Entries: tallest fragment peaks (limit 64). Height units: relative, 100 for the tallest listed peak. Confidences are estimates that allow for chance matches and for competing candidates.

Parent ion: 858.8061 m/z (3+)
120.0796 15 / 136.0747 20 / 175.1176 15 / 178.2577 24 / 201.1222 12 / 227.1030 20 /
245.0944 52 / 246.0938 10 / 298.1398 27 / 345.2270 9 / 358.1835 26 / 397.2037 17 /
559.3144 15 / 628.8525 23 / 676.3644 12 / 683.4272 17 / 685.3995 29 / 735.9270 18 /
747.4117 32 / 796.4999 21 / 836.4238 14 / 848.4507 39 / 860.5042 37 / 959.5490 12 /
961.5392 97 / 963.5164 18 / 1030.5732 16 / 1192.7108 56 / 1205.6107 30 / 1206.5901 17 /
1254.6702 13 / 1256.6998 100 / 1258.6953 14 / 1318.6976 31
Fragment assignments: 175.1176 y_1+ +R; 345.2270 y_3+ +VA; 747.4117 y_7+; 860.5042 y_8+ +I; 1256.6998 y_12+; 628.8525 y_12++; 685.3995 b_7+; 848.4507 b_8+ +Y; 961.5392 b_9+ +L; 1205.6107 b_11+ +PM(ox); 1318.6976 b_12+ +I; 796.4999 y_8-CH4SO+; 201.1222 int(TV); 227.1030 int(PE); 245.0944 int(PM(ox)); 298.1398 int(PEA); 136.0747 immonium Y
Assignment: KGDTVAIYLPM(ox)IPEAVIAM(ox)LAVAR
Chance of being right: 90%
Modifications: oxidation on M11 and oxidation on M19
Chemical formula: C116H196N28O33S2
Precursor mass error: +0.1 ppm
Share of listed intensity explained: 65%
Backbone bonds with an ion: 9 of 23
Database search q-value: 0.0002

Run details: Cleavage enzyme: trypsin. Peptide fragmentation: HCD.